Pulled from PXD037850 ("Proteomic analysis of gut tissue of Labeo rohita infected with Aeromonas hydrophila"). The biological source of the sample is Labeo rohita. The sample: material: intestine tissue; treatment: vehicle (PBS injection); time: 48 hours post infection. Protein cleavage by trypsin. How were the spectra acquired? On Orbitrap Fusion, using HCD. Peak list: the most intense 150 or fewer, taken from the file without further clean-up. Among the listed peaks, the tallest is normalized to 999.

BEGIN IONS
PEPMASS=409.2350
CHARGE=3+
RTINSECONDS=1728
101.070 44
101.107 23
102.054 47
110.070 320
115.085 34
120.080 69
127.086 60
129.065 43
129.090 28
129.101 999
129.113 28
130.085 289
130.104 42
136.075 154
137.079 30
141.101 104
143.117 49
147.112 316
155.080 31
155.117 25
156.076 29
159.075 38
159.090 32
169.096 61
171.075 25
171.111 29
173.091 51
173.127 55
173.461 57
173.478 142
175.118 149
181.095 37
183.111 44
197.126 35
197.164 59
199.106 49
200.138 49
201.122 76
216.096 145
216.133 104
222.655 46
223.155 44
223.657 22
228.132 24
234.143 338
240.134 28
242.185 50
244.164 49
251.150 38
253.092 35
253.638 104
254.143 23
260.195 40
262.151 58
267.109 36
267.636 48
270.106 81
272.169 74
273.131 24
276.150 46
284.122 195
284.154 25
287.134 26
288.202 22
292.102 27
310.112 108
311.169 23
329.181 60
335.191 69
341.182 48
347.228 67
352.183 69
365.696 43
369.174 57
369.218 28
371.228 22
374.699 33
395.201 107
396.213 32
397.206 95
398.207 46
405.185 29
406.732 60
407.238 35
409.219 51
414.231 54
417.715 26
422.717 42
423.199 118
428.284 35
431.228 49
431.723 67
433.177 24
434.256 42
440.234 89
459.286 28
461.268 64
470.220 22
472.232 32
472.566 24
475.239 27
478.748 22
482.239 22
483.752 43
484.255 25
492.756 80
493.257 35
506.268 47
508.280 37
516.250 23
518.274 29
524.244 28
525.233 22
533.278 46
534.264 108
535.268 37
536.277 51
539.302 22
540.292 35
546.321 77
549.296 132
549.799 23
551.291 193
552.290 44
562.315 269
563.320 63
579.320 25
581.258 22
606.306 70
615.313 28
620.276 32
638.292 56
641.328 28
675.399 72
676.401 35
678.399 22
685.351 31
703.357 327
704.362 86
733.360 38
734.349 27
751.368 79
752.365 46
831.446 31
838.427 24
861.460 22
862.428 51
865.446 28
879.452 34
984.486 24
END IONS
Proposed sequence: KLGDHITNLSK [low]; else KIGDHITNLSK [low]
I/L variants: identical fragment masses.
Assignments (top candidate): y1-H2O 129.101, y2 234.143, Imm-H 110.070, y1 147.112, y1-NH3 130.085, y5 562.315, b5 551.291, y10^2 549.296, LGDH internal 423.199, GDH internal 310.112, b5-NH3 534.264, b3-H2O^2 141.101, y2-H2O 216.133, b4-NH3 397.206, b8^2 440.234, y9^2 492.756, y6 675.399, y3 347.228, b8-NH3^2 431.723, y4 461.268, y5+i 563.320, ITN internal 329.181, y7^2 406.732, b4 414.231, b8-NH3 862.428, b2 242.185, b4-NH3^2 199.106, b8-H2O^2 431.228, b5-NH3^2 267.636, b4-NH3+i 398.207, b5^2 276.150, b5-H2O 533.278, b5+i 552.290, y9-H2O^2 483.752, y1-H2O+i 130.104, b5-NH3+i 535.268, y7^2+i 407.238, b10^2 540.292, y6+i 676.401, y9^2+i 493.257, b7-NH3^2 374.699, y9-H2O^2+i 484.255, a1 101.107, y10^2+i 549.799, ITN-H2O internal 311.169, b8-H2O 861.460